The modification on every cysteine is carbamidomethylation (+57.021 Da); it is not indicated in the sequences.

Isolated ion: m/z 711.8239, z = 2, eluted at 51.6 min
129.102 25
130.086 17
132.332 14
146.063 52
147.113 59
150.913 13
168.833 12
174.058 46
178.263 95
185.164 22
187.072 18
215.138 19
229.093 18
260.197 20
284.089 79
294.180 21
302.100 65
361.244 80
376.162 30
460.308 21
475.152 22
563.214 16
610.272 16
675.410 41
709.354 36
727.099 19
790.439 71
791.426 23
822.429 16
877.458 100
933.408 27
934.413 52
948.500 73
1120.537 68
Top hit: [+42.0106]-MEGDASDSQVTIK [0.99]
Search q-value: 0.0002 | Source protein: RING-type E3 ubiquitin transferase (Trim36, E9Q3A0) | Position in protein: 1-13 | Organism: Mus musculus | Precursor neutral mass: 1421.633 Da
Peak identities: 129.102: y1-H2O | 130.086: y1-NH3 | 146.063: a1 | 147.113: y1 | 174.058: b1 | 187.072: internal EG | 215.138: internal TI | 260.197: y2 | 284.089: internal EGD-H2O | 302.100: internal EGD | 361.244: y3 | 460.308: y4 | 475.152: b4 | 675.410: y6 | 790.439: y7 | 877.458: y8 | 948.500: y9 | 1120.537: y11

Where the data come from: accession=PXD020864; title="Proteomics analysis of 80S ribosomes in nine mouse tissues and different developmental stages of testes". Sample: Mus musculus. Conditions of this sample: material: testis; time: adult; extract: 80S ribosome (monosome) proteins. Proteolysis: trypsin. The instrument was Orbitrap Fusion Lumos, and the fragmentation method was HCD.